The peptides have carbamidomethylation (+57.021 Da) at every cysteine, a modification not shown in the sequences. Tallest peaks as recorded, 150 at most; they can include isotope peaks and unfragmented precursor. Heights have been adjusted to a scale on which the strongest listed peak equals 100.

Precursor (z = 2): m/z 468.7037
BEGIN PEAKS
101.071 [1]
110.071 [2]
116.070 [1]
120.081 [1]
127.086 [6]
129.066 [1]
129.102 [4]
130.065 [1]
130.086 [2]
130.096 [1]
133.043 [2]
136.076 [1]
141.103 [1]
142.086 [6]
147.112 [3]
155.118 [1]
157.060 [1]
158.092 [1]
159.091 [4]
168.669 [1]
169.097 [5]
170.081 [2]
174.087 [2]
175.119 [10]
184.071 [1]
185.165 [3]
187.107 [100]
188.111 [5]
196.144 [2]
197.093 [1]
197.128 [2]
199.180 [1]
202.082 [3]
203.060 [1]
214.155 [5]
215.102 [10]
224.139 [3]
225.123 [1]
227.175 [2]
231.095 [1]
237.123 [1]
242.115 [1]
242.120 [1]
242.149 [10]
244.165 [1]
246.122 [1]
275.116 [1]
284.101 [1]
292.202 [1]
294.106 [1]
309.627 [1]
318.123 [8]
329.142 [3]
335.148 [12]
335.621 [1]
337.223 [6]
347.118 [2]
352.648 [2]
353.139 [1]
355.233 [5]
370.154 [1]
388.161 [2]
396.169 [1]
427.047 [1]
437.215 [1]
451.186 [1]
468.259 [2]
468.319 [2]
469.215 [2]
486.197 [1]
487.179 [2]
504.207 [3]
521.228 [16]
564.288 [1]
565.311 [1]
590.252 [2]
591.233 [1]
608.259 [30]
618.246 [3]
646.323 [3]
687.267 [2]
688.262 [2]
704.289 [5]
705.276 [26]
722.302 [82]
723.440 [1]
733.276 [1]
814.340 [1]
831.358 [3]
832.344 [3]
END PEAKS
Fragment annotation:
* 133.043 = immonium C(cam)
* 158.092 = y1-NH3
* 159.091 = immonium W
* 174.087 = int(NS-CO)
* 175.119 = y1
* 184.071 = int(NS-H2O)
* 187.107 = a2
* 188.111 = a2 iso1
* 197.093 = b2-H2O
* 202.082 = int(NS)
* 215.102 = b2
* 318.123 = y2-NH3
* 329.142 = b3
* 335.148 = y2
* 347.118 = int(WC)
* 352.648 = y5-H2O++
* 353.139 = y5-NH3++
* 388.161 = int(NSW)
* 521.228 = y3
* 590.252 = y4-H2O
* 591.233 = y4-NH3
* 608.259 = y4
* 704.289 = y5-H2O
* 705.276 = y5-NH3
* 722.302 = y5
Possible identities: {"DVNSWCR": "99%"}
Modified residues: only the fixed ones
Elemental formula: C38H57N13O13S
Monoisotopic mass: 935.3920 Da
Precursor error: +1.0 ppm
Intensity explained: 72%
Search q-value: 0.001
Observed mass: 935.393 Da
Order not shown by the fragments: D1-V2

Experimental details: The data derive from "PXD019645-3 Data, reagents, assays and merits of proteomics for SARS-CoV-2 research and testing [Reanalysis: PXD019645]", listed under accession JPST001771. Conditions of this sample: material: cells. Enzyme: trypsin. Tandem mass spectra were obtained on Orbitrap Fusion Lumos.